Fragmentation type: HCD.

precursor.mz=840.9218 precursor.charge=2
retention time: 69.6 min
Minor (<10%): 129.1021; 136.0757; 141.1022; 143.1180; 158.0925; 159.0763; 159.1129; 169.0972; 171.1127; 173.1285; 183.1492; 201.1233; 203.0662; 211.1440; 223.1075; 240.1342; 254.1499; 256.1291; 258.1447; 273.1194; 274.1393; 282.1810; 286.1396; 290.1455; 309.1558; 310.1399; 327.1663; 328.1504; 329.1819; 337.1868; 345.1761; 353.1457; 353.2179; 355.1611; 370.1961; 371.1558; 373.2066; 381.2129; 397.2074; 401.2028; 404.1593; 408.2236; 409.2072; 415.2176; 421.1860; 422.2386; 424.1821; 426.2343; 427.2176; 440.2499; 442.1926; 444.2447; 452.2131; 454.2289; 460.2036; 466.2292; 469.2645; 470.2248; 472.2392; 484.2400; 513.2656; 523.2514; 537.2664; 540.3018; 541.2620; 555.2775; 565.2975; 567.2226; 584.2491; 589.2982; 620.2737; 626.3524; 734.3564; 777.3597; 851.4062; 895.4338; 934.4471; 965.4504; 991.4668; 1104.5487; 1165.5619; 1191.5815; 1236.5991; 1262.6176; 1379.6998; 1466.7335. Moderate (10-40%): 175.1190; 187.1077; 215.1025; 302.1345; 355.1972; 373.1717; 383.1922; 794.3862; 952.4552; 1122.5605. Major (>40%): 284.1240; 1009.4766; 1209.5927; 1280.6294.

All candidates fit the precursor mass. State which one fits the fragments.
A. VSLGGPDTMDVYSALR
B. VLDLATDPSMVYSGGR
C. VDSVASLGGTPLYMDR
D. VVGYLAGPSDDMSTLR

Option C, VDSVASLGGTPLYMDR. Matched b and y ion counts: 2 for A, 1 for B, 17 for C and 2 for D.

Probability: 0.99
Peak labels: y1 = 175.1190; y2 = 290.1455; y3 = 421.1860; y4 = 584.2491; y6 = 794.3862; y7 = 895.4338; y8 = 952.4552; y9 = 1009.4766; y10 = 1122.5605; y11 = 1209.5927; y12 = 1280.6294; y13 = 1379.6998; y14 = 1466.7335; b2 = 215.1025; b3 = 302.1345; b4 = 401.2028; b5 = 472.2392; y1-NH3 = 158.0925; y2-NH3 = 273.1194; y3-NH3 = 404.1593; y4-NH3 = 567.2226; y6-NH3 = 777.3597; y8-H2O = 934.4471; y9-H2O = 991.4668; y10-H2O = 1104.5487; y11-H2O = 1191.5815; y12-H2O = 1262.6176; b3-H2O = 284.1240; b4-H2O = 383.1922; b5-H2O = 454.2289; b6-H2O = 541.2620; a2 = 187.1077; a3 = 274.1393; a4 = 373.2066; a5 = 444.2447; int. VA-CO = 143.1180; int. AS = 159.0763; int. VA = 171.1127; int. SL-CO = 173.1285; int. PL-CO = 183.1492; int. SL = 201.1233; int. DS = 203.0662; int. PL = 211.1440; int. SVA-H2O = 240.1342; int. GTP = 256.1291; int. SVA = 258.1447; int. ASLG = 329.1819; int. SVAS = 345.1761; int. DSVA = 373.1717; int. PLYMD = 620.2737; Imm-Y = 136.0757